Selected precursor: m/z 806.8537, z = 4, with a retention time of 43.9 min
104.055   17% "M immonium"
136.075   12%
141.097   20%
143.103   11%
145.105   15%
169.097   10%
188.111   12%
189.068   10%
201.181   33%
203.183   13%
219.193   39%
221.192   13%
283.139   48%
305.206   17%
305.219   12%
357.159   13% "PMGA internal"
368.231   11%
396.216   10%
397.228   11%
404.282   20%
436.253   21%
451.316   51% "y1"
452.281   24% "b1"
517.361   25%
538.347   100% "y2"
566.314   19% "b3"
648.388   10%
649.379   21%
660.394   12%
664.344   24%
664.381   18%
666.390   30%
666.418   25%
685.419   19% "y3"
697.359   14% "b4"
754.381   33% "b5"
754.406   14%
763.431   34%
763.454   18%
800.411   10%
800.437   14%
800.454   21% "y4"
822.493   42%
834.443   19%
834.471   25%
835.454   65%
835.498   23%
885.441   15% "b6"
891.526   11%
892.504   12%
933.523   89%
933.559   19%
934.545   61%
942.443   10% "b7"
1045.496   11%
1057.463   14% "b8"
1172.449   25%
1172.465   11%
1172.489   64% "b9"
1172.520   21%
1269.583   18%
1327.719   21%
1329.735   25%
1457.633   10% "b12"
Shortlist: {"(+304.21)-FGGMGMGDDPMGAMGAMGGM(+15.99)GGMDFSK(+304.21)": "30%", "(+304.21)-FGGMGMGDDPMGAMGAMGGMGGM(+15.99)DFSK(+304.21)": "25%", "(+304.21)-FGGMGMGDDPMGAMGAM(+15.99)GGMGGMDFSK(+304.21)": "20%", "(+304.21)-FGGMGMGDDPMGAM(+15.99)GAMGGMGGMDFSK(+304.21)": "15%"}
The peaks do not settle the modification site.
Measured neutral mass: 3223.386 Da

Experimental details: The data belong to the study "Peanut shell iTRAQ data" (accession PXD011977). Species: Arachis hypogaea. Proteomic identification and quantitation of peanut shells under different treatment conditions. Samples were iTRAQ-labelled, pooled into two multiplexed sets, and each set was separated into high-pH reversed-phase fractions analysed by LC-MS/MS. The sample: run type: fraction series; material: shell; extract: high-pH reversed-phase peptide fraction; itraq channels: mixed treatment conditions. Digestion enzyme: trypsin. Which instrument? TripleTOF 5600.